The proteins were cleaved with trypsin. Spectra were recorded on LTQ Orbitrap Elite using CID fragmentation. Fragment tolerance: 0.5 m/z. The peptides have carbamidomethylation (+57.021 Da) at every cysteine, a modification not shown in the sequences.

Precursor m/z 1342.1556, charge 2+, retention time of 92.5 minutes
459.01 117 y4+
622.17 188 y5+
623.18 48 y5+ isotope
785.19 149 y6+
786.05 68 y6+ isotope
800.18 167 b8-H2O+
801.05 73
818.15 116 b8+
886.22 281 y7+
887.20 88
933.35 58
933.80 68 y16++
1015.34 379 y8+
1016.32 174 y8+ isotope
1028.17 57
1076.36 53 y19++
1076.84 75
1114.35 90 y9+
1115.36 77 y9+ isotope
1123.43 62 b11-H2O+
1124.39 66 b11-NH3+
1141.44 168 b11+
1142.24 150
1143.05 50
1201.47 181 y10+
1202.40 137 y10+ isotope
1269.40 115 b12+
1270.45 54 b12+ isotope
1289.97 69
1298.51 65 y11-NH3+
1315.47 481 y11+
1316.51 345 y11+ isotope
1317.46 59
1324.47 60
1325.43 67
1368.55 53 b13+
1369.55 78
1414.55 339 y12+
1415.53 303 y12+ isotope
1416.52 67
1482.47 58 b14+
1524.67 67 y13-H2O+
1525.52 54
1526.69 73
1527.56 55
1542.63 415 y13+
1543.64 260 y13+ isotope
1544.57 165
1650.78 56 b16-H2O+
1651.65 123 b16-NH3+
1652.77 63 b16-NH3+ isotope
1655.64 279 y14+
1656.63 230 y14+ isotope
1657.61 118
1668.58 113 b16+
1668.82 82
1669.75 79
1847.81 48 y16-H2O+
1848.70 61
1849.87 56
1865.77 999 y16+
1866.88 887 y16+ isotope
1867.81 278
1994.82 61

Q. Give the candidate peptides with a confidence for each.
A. GDEVMTGQPLLQVNSVETYYGNIR
Confidence: 0.99

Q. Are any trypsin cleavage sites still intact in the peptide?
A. Missed sites: 0.

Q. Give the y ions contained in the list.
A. y4, y5, y6, y7, y8, y9, y10, y11, y12, y13, y14, y16 and y19.

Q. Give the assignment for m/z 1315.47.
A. Assignment for m/z 1315.47: y11+, i.e. the last 11 residues (NSVETYYGNIR), charge 1+.

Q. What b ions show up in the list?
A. b8, b11, b12, b13, b14 and b16.